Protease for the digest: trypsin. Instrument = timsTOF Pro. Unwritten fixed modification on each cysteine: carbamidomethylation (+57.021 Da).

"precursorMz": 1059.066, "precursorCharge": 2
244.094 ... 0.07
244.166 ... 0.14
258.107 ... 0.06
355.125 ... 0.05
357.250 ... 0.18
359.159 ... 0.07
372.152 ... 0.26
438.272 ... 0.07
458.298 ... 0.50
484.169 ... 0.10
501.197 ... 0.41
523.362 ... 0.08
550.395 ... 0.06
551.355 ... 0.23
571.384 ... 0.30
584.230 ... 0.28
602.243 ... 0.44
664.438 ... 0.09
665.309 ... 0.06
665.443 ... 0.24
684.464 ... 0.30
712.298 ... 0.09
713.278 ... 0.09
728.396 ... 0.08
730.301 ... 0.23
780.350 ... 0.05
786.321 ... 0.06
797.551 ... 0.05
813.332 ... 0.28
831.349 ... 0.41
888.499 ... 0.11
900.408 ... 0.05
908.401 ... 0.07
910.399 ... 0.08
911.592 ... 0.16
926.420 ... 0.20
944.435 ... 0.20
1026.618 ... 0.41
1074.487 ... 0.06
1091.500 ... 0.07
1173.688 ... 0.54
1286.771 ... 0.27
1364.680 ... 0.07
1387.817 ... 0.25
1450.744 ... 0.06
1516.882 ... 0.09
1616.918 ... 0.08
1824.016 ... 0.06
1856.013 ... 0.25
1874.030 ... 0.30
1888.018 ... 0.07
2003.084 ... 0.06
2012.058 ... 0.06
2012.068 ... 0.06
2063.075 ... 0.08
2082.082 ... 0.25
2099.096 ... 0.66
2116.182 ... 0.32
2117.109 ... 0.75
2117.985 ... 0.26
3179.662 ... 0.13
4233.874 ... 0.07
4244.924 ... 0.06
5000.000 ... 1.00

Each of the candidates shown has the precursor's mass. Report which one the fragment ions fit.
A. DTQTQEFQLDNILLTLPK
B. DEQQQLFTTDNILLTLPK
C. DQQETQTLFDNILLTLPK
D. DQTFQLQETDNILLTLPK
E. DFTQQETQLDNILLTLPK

It is C, DQQETQTLFDNILLTLPK.

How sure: 99%
Interpreted peaks: y2 (244.166), y3 (357.250), y4 (458.298), y5 (571.384), y6 (684.464), y7 (797.551), y8 (911.592), y9 (1026.618), y10 (1173.688), y11 (1286.771), y12 (1387.817), y14 (1616.918), y16 (1874.030), b2 (244.094), b3 (372.152), b4 (501.197), b5 (602.243), b6 (730.301), b7 (831.349), b8 (944.435), b9 (1091.500), y16-H2O (1856.013), b3-NH3 (355.125), b4-NH3 (484.169), b5-H2O (584.230), b6-H2O (712.298), b6-NH3 (713.278), b7-H2O (813.332), b8-H2O (926.420), b9-NH3 (1074.487), p (2117.109), internal QE (258.107), internal QET (359.159)